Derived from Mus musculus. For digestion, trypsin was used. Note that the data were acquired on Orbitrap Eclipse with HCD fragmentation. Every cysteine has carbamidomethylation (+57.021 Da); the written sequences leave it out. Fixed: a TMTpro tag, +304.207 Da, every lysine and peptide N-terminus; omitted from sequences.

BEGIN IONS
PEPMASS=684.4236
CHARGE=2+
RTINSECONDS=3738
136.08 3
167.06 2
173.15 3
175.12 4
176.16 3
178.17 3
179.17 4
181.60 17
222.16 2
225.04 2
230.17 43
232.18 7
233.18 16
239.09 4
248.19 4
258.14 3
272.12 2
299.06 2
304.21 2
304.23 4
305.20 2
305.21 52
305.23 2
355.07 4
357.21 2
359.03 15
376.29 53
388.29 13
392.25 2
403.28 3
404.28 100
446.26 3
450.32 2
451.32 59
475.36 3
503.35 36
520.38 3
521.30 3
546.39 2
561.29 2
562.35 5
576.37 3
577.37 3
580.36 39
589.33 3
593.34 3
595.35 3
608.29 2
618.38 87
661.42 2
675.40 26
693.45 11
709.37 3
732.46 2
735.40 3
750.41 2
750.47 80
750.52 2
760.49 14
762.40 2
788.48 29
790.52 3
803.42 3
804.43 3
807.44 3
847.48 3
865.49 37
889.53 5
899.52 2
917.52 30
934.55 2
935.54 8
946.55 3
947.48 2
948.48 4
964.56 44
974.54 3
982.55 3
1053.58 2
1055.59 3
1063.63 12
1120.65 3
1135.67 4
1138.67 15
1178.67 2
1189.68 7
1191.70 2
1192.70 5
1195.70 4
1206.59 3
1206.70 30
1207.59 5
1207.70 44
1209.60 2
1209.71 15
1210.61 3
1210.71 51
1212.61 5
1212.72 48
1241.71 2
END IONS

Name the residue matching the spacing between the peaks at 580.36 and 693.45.
The spacing of 113.09 matches leucine or isoleucine (L/I), whose residue mass is 113.08.

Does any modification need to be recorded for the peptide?
Nope.

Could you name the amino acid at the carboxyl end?
K = lysine.

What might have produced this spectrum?
VVDGLEK - secure

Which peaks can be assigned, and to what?
int(VDG) 272.12
tag ion 305.21
a(1) 376.29
b(1) 404.28
y(1) 451.32
a(2) 475.36
b(2) 503.35
y(2)-18 562.35
y(2) 580.36
b(3) 618.38
b(4) 675.40
y(3) 693.45
y(4)-18 732.46
y(4) 750.47
a(5) 760.49
b(5) 788.48
y(5)-18 847.48
y(5) 865.49
a(6) 889.53
b(6)-18 899.52
b(6) 917.52
y(6)-18 946.55
y(6) 964.56

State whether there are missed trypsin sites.
None present.